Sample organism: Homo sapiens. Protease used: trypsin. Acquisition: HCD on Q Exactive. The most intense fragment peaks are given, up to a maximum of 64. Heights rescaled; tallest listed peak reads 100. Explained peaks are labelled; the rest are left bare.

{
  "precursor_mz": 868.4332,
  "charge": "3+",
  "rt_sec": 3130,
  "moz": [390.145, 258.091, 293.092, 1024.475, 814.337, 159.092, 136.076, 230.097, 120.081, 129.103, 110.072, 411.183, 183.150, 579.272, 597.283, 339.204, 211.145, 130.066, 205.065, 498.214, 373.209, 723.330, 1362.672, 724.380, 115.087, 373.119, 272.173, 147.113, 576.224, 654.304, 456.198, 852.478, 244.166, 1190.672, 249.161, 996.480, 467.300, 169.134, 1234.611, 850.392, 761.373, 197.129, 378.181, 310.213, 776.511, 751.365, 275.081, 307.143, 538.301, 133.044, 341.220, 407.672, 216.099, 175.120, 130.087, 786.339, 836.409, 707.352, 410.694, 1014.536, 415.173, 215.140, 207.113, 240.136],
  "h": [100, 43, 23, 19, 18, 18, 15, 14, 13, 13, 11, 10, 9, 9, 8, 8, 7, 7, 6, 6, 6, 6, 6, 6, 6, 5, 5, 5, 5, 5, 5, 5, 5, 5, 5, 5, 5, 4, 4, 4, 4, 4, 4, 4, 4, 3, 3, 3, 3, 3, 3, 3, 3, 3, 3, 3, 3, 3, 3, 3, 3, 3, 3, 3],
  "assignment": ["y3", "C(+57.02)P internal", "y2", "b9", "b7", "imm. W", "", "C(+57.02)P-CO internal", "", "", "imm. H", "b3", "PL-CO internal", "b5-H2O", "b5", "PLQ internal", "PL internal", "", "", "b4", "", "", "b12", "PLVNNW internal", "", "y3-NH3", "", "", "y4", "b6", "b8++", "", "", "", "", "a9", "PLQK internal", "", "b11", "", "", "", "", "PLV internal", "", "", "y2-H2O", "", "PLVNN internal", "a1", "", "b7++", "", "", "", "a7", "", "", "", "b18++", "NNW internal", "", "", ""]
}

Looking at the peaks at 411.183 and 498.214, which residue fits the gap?
Between the peaks lies a gap of 87.031, matching serine (S), for which the residue mass is 87.032.

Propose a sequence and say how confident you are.
* C(+57.02)LHSVGC(+57.02)PLPLQKPLVNNWPC(+57.02)N	99%

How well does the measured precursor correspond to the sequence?
Taking 868.4275 as the calculated m/z, the error equals +6.6 ppm.

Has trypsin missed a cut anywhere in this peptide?
No missed cleavages.

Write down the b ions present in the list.
b3, b4, b5, b6, b7, b8, b9, b11, b12 and b18.

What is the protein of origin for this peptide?
Phosphoenolpyruvate carboxykinase, cytosolic [GTP] (PCK1, P35558), residues 192 to 213.